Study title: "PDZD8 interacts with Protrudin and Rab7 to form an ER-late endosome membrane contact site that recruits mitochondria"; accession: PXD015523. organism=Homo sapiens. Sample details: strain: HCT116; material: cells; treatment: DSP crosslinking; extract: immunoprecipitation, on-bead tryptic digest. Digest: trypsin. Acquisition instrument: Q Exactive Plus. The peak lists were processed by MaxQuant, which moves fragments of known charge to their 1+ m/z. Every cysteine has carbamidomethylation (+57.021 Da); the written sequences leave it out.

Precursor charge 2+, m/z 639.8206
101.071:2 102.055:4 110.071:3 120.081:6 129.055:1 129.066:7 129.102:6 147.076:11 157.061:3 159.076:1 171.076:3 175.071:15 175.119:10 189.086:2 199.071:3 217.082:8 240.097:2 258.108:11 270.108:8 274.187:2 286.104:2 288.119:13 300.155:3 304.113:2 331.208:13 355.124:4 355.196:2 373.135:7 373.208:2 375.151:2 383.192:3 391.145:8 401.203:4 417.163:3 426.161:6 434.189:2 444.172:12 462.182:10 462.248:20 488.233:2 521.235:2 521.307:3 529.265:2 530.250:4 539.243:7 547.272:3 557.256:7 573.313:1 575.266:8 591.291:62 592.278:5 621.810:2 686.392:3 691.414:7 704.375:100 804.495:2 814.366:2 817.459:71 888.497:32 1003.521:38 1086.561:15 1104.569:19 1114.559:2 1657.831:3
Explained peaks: 175.119 y1+, 274.187 y2+, 331.208 y3+, 462.248 y4+, 591.291 y5+, 704.375 y6+, 817.459 y7+, 888.497 y8+, 1003.521 y9+, 1104.569 y10+, 175.071 b2+, 391.145 b4+, 462.182 b5+, 575.266 b6+, 1086.561 y10-H2O+, 157.061 b2-H2O+, 258.108 b3-H2O+, 373.135 b4-H2O+, 444.172 b5-H2O+, 557.256 b6-H2O+, 147.076 a2+, 434.189 a5+, 547.272 a6+, 171.076 int ST-H2O, 189.086 int ST, 199.071 int TD-H2O, 217.082 int TD, 270.108 int TDA-H2O, 286.104 int STD-H2O, 288.119 int TDA, 300.155 int DAL, 304.113 int STD, 375.151 int STDA, 401.203 int TDAL, 102.055 Imm-E
Match: SSTDALIEMGVR - firm
Modifications: none; Chemical formula: C52H91N15O20S; Calculated monoisotopic mass: 1277.6286 Da; Share of listed intensity explained: 85%; Bond coverage: 10 of 11; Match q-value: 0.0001; From protein: Probable E3 ubiquitin-protein ligase HERC1 (HERC1, Q15751); Residues: 152-163